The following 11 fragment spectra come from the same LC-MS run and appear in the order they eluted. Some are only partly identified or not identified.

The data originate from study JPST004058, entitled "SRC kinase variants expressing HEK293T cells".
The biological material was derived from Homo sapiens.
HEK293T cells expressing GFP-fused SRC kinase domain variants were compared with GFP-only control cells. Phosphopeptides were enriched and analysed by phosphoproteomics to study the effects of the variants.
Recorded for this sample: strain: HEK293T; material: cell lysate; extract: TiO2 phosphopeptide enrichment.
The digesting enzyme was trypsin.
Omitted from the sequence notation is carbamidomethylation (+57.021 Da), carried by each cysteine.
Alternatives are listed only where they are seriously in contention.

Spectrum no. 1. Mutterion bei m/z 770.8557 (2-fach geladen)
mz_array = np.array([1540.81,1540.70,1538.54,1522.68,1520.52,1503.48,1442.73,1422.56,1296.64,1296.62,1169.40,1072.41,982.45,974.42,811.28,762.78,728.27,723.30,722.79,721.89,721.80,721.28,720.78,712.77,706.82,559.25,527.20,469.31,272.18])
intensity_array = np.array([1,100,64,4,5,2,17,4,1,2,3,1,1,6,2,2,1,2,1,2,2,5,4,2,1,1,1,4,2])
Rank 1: RASEDTTSGS[Phospho]PPKK
Certainty: very low
Other possibilities: RASEDTTS[Phospho]GSPPKK (very low); RASEDT[Phospho]TSGSPPKK (very low); RASEDTT[Phospho]SGSPPKK (very low)
Same sequence; the site is what is uncertain.
Precursor neutral mass: 1539.697 Da
What each peak is for the first candidate: 469.31 -> y4+ | 982.45 -> y9+ | 559.25 -> b5+ | 1072.41 -> b10+ | 974.42 -> b10-H3PO4+ | 1296.62 -> b13-H3PO4+ | 1540.70 -> precursor+

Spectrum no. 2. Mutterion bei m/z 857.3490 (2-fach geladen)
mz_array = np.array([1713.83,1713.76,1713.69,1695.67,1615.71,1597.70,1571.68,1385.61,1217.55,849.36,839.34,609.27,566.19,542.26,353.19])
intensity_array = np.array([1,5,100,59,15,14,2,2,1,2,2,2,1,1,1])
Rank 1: ETS[Phospho]VSKEDTDHEEK
Certainty: low
Other possibilities: ET[Phospho]SVSKEDTDHEEK (very low)
Same sequence; the site is what is uncertain.
Precursor neutral mass: 1712.683 Da
What each peak is for the first candidate: 542.26 -> y4+ | 609.27 -> y10++ | 1385.61 -> y12-H3PO4+ | 566.19 -> b5-H2O+ | 1713.69 -> precursor+

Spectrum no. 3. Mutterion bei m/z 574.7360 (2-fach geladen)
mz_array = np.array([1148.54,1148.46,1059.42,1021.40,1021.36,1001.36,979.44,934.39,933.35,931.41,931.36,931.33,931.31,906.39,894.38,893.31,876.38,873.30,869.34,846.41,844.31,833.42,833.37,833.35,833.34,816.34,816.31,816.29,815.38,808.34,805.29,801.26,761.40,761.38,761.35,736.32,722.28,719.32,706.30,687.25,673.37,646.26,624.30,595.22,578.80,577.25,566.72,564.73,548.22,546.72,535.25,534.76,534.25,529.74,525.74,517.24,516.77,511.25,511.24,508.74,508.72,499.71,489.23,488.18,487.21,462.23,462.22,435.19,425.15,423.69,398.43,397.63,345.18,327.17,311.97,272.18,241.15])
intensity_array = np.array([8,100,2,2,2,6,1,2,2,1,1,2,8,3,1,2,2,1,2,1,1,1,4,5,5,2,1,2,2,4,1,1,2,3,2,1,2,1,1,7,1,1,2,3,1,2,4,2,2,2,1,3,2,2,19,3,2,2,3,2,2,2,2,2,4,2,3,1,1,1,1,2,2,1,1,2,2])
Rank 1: TRS[Phospho]FDEDAK
Certainty: high
Other possibilities: T[Phospho]RSFDEDAK (very low)
Same sequence; the site is what is uncertain.
PTMs: phosphorylation on S3
Calculated mass: 1147.4547 Da
Precursor neutral mass: 1147.457 Da
What each peak is for the first candidate: 462.22 -> y4+ | 577.25 -> y5+ | 425.15 -> b3+ | 687.25 -> b5+ | 816.29 -> b6+ | 931.31 -> b7+ | 706.30 -> y6-H2O+ | 873.30 -> y7-H2O+ | 327.17 -> b3-H3PO4+ | 833.34 -> b7-H3PO4+ | 525.74 -> precursor-H3PO4++ | 1148.46 -> precursor+

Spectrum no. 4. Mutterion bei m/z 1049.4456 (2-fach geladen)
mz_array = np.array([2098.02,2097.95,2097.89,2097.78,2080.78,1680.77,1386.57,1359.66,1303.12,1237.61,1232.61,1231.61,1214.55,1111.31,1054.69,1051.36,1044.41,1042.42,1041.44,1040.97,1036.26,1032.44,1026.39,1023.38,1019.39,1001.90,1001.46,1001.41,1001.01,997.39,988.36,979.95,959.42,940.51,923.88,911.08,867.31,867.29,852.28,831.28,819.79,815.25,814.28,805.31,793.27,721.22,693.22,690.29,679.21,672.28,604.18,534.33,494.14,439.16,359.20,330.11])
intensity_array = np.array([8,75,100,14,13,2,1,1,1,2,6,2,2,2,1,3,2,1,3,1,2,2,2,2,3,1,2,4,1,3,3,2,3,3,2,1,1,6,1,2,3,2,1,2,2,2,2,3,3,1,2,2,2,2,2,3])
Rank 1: GSYY[Phospho]STGAPSGQTELSQER
Certainty: very low
Other possibilities: GSY[Phospho]YSTGAPSGQTELSQER (very low)
Same sequence; the site is what is uncertain.
Precursor neutral mass: 2096.877 Da
What each peak is for the first candidate: 1231.61 -> y11+ | 1359.66 -> y13+ | 867.29 -> b8+ | 1051.36 -> b10+ | 1214.55 -> y11-NH3+ | 721.22 -> b6-H2O+ | 1023.38 -> a10+ | 2097.89 -> precursor+

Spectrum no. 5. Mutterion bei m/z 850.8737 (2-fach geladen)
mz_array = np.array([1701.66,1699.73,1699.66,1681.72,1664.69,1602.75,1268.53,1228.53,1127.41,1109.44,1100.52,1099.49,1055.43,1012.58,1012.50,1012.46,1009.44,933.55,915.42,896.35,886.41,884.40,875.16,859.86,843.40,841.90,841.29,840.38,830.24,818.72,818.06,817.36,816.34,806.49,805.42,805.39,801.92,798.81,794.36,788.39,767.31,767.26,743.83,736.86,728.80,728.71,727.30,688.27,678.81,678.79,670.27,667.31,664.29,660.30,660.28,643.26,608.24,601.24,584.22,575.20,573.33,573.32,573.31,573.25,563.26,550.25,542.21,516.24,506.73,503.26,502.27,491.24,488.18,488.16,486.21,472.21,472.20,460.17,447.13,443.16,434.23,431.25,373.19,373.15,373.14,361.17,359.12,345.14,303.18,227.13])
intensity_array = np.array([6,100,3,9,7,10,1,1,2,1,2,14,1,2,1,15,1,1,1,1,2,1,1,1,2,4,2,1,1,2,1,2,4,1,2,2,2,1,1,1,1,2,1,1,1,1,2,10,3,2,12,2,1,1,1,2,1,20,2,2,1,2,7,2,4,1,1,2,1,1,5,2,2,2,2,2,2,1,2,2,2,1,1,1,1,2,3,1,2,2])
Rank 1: LDDQESPVY[Phospho]AAQQR selected as M+1
Certainty: high
PTMs: phosphorylation on Y9
Calculated mass: 1698.7250 Da
Precursor neutral mass: 1699.733 Da (M+1 peak)
What each peak is: 303.18 -> y2+ | 502.27 -> y4+ | 573.31 -> y5+ | 816.34 -> y6+ | 915.42 -> y7+ | 1012.46 -> y8+ | 506.73 -> y8++ | 1099.49 -> y9+ | 550.25 -> y9++ | 1228.53 -> y10+ | 678.79 -> y11++ | 472.20 -> b4+ | 601.24 -> b5+ | 688.27 -> b6+ | 884.40 -> b8+ | 1127.41 -> b9+ | 727.30 -> y12-H2O++ | 584.22 -> b5-NH3+ | 670.27 -> b6-H2O+ | 767.31 -> b7-H2O+ | 1109.44 -> b9-H2O+ | 573.25 -> a5+ | 1699.73 -> precursor+ | 345.14 -> internal QES | 359.12 -> internal DDQ | 373.14 -> internal DQE | 460.17 -> internal DQES | 488.16 -> internal DDQE

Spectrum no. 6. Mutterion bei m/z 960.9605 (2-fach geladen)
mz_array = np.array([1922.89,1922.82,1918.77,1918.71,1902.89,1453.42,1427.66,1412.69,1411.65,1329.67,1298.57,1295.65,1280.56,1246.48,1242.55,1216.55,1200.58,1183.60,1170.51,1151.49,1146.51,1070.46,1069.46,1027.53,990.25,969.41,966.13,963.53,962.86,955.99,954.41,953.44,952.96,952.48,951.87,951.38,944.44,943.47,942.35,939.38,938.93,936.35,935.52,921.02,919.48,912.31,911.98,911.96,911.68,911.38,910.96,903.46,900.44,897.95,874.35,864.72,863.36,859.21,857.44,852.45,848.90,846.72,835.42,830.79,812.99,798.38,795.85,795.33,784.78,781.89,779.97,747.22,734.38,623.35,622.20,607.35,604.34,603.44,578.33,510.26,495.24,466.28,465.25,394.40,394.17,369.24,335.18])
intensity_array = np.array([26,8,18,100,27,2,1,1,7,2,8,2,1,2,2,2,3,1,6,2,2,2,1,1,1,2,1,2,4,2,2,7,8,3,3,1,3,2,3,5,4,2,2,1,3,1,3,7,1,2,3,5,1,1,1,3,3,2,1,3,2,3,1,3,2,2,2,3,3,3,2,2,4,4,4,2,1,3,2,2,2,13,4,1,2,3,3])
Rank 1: QPGQVIGATTPSTGS[Phospho]PTNK
Certainty: low
Other possibilities: QPGQVIGATTPSTGSPT[Phospho]NK (very low); QPGQVIGATTPS[Phospho]TGSPTNK (very low)
Same sequence; the site is what is uncertain.
Precursor neutral mass: 1919.906 Da
What each peak is for the first candidate: 1069.46 -> y10+ | 1170.51 -> y11+ | 1298.57 -> y13+ | 1411.65 -> y14+ | 510.26 -> b5+ | 623.35 -> b6+ | 852.45 -> b9+ | 1295.65 -> b14+ | 951.38 -> y9-NH3+ | 1200.58 -> y13-H3PO4+ | 1280.56 -> y13-H2O+ | 394.17 -> b4-NH3+ | 734.38 -> b8-NH3+ | 835.42 -> b9-NH3+ | 911.96 -> precursor-H3PO4++

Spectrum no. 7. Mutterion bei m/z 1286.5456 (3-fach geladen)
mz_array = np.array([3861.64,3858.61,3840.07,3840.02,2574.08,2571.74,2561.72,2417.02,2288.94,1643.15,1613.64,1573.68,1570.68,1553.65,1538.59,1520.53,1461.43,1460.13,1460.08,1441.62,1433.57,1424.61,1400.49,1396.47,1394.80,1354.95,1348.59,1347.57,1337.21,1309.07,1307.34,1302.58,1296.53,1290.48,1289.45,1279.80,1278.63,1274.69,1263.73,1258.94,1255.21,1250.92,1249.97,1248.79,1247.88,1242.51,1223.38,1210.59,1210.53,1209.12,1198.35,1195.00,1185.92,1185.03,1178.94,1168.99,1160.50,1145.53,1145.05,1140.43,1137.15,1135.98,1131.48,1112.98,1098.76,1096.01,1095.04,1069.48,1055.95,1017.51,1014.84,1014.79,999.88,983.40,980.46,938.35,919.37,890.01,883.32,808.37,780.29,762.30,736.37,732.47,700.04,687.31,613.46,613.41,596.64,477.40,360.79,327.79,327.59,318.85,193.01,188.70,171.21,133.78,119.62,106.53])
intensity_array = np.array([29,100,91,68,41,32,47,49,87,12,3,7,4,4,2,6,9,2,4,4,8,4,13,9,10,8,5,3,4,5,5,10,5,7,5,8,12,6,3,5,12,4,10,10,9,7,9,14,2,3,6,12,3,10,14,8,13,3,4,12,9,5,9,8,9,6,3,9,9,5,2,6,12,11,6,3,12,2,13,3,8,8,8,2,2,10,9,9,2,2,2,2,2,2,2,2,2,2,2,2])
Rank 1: TCESSNTSATTTSIQPNLENSNSSSELNSSQS[Phospho]ESAK
Certainty: very low
Other possibilities: TCESSNTSATTTSIQPNLENSNSSSELNSSQSES[Phospho]AK (very low); TCESSNTSATTTSIQPNLENSNSSSELNSS[Phospho]QSESAK (very low); TCESSNTSATTTSIQPNLENSNSSSELNS[Phospho]SQSESAK (very low)
Same sequence; the site is what is uncertain.
Precursor neutral mass: 3856.615 Da
What each peak is for the first candidate: 1433.57 -> y13+ | 2288.94 -> y21+ | 2417.02 -> y22+ | 1309.07 -> y24++ | 780.29 -> b7+ | 938.35 -> b9+ | 1140.43 -> b11+ | 1441.62 -> b14+ | 1242.51 -> y11-NH3+ | 1096.01 -> y21-H3PO4++ | 1135.98 -> y21-H2O++ | 1424.61 -> b14-NH3+

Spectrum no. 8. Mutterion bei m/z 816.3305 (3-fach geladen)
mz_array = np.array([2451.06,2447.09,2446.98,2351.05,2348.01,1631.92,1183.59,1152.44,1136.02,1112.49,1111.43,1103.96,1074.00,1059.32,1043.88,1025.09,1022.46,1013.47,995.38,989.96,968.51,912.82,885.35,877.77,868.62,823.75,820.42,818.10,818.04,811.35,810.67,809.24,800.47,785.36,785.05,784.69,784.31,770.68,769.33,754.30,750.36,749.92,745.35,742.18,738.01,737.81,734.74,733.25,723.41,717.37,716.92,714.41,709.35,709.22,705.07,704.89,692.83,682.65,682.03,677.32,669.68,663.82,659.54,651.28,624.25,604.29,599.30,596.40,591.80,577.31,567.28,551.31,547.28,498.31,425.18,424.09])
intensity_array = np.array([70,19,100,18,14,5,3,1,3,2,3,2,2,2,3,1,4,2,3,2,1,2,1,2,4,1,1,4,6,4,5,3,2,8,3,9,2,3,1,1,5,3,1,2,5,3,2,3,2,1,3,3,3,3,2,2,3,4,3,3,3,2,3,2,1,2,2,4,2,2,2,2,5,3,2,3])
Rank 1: KNES[Phospho]S[Phospho]DEISDAEQMPQHTLK
Certainty: low
Other possibilities: KNESS[Phospho]DEIS[Phospho]DAEQMPQHTLK (very low); KNES[Phospho]SDEIS[Phospho]DAEQMPQHTLK (very low)
Same sequence; the site is what is uncertain.
Precursor neutral mass: 2445.970 Da
What each peak is for the first candidate: 498.31 -> y4+ | 723.41 -> y6+ | 591.80 -> y10++ | 692.83 -> y12++ | 733.25 -> b12++ | 1043.88 -> b17++ | 547.28 -> y9-H2O++ | 810.67 -> precursor-NH3+++ | 2446.98 -> precursor+

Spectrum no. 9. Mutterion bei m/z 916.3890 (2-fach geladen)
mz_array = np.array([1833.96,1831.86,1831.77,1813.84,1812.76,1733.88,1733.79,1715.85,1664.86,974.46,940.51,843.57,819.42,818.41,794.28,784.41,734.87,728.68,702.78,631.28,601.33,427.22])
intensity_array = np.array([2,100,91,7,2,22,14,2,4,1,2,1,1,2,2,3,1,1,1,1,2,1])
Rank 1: RAT[Phospho]GDGSS[Phospho]PELPSLER
Certainty: very low
Other possibilities: RATGDGS[Phospho]S[Phospho]PELPSLER (very low); RAT[Phospho]GDGS[Phospho]SPELPSLER (very low)
Same sequence; the site is what is uncertain.
Precursor neutral mass: 1830.763 Da
What each peak is for the first candidate: 601.33 -> y5+ | 940.51 -> y8+ | 794.28 -> b8-H3PO4+ | 1831.77 -> precursor+

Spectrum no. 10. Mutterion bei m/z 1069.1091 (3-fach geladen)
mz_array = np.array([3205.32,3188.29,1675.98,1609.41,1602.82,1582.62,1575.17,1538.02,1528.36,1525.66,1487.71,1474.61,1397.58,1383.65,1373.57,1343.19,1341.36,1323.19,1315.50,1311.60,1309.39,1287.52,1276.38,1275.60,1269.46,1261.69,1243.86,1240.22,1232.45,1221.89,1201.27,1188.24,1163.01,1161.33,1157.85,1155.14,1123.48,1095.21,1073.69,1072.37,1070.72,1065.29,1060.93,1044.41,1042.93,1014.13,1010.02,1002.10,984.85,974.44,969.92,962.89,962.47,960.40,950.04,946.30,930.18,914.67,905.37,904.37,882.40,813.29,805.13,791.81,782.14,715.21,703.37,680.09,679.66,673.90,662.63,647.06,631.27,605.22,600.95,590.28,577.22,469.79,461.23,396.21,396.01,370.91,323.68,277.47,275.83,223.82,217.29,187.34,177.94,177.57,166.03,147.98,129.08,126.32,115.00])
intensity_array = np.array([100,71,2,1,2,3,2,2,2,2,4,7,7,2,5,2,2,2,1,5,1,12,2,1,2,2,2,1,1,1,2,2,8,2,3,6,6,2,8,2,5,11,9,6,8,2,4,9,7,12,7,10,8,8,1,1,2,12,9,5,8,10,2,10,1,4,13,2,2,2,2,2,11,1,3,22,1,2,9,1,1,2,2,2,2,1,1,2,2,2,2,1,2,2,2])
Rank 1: YCGHLY[Phospho]GLGSGSSYVQNGTGNAYEEEANK
Certainty: high
PTMs: phosphorylation on Y6
Calculated mass: 3204.3132 Da
Precursor neutral mass: 3204.305 Da
What each peak is: 461.23 -> y4+ | 590.28 -> y5+ | 882.40 -> y7+ | 631.27 -> b5+ | 1044.41 -> b8+ | 1582.62 -> b14+ | 791.81 -> b14++ | 905.37 -> b16++ | 1060.93 -> b20-H2O++ | 3205.32 -> precursor+

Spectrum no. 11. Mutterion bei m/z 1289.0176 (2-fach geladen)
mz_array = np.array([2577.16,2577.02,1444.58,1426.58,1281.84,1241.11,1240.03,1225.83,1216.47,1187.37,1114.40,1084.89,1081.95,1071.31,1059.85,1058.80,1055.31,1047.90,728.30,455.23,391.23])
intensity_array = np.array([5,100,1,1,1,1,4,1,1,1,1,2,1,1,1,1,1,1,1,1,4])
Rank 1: YGVYEDENYEVGS[Phospho]DDEEIPFK
Certainty: low
Precursor neutral mass: 2576.021 Da
What each peak is: 391.23 -> y3+ | 1216.47 -> y10+ | 1444.58 -> y12+ | 1047.90 -> y17++ | 1426.58 -> y12-H2O+ | 1240.03 -> precursor-H3PO4++ | 2577.02 -> precursor+